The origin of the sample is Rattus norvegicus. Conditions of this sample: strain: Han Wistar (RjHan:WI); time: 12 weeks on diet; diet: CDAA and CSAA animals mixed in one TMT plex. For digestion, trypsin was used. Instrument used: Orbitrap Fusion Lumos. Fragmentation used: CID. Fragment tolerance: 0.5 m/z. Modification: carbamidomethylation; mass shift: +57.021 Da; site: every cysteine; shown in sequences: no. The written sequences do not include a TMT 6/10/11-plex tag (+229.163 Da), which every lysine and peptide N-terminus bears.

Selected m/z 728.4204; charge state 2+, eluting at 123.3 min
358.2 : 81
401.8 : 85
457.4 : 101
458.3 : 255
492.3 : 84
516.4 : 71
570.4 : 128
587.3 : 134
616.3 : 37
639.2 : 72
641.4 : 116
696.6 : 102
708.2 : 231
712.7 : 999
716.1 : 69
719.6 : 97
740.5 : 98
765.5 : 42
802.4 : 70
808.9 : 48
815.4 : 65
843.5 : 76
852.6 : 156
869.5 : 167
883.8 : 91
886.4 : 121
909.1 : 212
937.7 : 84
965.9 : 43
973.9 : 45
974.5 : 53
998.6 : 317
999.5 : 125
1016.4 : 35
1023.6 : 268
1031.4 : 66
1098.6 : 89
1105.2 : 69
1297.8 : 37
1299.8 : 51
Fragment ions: {"358.2": "b1", "457.4": "b2", "458.3": "y4", "570.4": "b3", "587.3": "y5", "641.4": "b4", "719.6": "precursor-H2O^2", "740.5": "b5", "815.4": "y7", "852.6": "b6-NH3", "869.5": "b6", "886.4": "y8", "998.6": "b7", "999.5": "y9", "1098.6": "y10"}
Best match: QVLAVEEPSVR - 99%
Modifications: only the fixed ones
Elemental formula: C61[13C]4H111N16[15N]O20
Bond coverage: 7 of 10
Cleavage: one end was not made by the enzyme